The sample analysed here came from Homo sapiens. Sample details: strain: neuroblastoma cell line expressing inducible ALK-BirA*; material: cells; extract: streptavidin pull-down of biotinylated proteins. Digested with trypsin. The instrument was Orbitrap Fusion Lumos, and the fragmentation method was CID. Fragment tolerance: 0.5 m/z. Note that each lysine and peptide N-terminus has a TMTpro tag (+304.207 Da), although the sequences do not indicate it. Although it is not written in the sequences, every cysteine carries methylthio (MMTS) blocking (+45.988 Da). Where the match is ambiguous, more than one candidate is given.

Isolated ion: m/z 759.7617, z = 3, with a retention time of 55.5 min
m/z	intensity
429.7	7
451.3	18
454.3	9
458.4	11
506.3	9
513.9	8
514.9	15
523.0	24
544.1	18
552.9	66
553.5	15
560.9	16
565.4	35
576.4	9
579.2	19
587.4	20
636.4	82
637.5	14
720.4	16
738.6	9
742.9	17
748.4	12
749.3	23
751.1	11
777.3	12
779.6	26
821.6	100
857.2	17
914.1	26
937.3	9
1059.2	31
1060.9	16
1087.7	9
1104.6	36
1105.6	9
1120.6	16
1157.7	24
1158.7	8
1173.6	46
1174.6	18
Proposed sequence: unknown